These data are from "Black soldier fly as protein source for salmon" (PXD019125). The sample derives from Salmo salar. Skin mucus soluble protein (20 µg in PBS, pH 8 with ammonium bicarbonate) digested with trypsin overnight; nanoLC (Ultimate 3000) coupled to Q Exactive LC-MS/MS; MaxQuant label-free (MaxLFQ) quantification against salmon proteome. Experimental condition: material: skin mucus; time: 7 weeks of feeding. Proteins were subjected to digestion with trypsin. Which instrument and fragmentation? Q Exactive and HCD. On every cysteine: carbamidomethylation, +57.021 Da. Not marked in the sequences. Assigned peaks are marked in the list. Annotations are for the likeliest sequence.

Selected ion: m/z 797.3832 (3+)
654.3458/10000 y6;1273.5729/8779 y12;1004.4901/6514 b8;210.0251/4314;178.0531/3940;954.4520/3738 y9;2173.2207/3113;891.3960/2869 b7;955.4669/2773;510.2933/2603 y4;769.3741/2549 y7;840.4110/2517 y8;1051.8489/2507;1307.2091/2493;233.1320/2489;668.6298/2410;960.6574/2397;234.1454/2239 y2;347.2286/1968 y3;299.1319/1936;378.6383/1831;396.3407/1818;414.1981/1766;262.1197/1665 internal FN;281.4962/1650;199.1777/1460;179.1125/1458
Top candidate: WKTDNVM[Oxidation]ILGDFNADGSYLSK - 95%
PTMs: oxidation on M7 | Calculated monoisotopic mass: 2389.1260 Da | Precursor error: +0.7 ppm | Matched intensity: 54% | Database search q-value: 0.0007 | Neutral mass: 2389.128 Da | Residues whose order the peaks leave open: W1-M7, G10-F12, G16-S17, S20-K21